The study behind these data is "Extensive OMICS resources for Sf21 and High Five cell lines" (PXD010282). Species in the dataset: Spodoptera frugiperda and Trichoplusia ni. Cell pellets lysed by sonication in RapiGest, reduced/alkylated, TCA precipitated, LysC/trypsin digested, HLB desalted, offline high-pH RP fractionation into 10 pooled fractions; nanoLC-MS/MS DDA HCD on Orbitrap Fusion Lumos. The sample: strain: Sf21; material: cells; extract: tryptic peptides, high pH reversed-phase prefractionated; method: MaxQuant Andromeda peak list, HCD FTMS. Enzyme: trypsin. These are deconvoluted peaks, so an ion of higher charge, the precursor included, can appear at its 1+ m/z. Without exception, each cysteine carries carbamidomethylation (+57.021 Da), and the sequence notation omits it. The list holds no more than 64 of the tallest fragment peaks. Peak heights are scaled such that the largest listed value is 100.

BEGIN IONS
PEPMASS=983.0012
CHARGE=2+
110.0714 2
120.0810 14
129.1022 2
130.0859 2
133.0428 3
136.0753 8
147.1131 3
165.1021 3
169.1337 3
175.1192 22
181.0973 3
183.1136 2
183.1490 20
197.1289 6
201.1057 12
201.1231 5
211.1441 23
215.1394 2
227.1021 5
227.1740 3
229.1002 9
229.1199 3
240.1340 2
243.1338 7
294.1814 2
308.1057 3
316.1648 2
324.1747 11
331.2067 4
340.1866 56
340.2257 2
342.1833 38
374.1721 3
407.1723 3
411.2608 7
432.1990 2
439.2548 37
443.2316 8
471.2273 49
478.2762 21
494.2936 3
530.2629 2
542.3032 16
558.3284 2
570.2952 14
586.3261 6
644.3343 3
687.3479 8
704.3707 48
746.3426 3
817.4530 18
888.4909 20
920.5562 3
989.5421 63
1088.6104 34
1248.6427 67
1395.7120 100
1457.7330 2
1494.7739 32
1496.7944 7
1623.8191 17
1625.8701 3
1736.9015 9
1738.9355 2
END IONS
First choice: MPLEVFCVTALPEFGVR - 99%
Error: -1.1 ppm
Bonds covered: 13 of 16
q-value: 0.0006
Stretches of unproven order: M1-P2, P12-E13, G15-V16
Annotation:
- Imm-F, 120.0810
- Imm-C(cam), 133.0428
- y1, 175.1192
- internal VT-18, 183.1136
- internal PL-28, 183.1490
- a2, 201.1057
- internal VT, 201.1231
- internal PL, 211.1441
- internal LE-28, 215.1394
- internal PE, 227.1021
- b2, 229.1002
- internal EV, 229.1199
- internal LE, 243.1338
- internal FC, 308.1057
- b3-18, 324.1747
- y3, 331.2067
- internal PLE, 340.1866
- b3, 342.1833
- internal PEF, 374.1721
- internal VFC, 407.1723
- internal PLEV, 439.2548
- a4, 443.2316
- b4, 471.2273
- y4, 478.2762
- internal PEFGV, 530.2629
- a5, 542.3032
- b5, 570.2952
- internal PLEVF, 586.3261
- y6-17, 687.3479
- y6, 704.3707
- y7, 817.4530
- y8, 888.4909
- y9, 989.5421
- y10, 1088.6104
- y11, 1248.6427
- y12, 1395.7120
- y13, 1494.7739
- y14, 1623.8191
- y15, 1736.9015